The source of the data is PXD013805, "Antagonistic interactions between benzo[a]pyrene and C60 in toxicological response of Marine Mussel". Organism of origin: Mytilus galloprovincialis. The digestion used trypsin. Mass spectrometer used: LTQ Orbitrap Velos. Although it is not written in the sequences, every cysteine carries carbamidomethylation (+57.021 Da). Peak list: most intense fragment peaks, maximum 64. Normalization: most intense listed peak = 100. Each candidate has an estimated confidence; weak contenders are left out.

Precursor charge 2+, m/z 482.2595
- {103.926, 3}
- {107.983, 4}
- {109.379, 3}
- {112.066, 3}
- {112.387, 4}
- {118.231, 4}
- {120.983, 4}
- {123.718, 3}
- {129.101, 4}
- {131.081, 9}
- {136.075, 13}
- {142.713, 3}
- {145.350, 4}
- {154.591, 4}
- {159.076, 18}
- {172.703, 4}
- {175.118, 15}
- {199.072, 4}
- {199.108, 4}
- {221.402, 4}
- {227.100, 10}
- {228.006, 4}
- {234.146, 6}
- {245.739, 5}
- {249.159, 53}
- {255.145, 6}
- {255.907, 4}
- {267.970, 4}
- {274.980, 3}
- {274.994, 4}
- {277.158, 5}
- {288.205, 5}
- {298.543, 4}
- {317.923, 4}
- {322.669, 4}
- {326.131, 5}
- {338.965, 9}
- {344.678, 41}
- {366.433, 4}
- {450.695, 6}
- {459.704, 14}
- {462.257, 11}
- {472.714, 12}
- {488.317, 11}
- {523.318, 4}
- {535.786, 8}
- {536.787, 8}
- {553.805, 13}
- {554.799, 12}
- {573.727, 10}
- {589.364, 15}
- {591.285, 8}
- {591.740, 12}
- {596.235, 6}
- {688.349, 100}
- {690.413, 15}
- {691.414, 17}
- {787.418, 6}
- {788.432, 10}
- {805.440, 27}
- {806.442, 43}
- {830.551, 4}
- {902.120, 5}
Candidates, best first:
1. SADTTSILR	0.99
Molecular formula: C39H70N12O16
Theoretical neutral mass: 962.5033 Da
Mass error: +1.2 ppm
Bonds covered: 6 of 8
Protein's organism: Mytilus galloprovincialis
Order taken from the database: S1-A2, S6-I7
Labelled peaks: 175.118 -> y1, 288.205 -> y2, 488.317 -> y4, 589.364 -> y5, 690.413 -> y6, 805.440 -> y7, 159.076 -> b2, 131.081 -> a2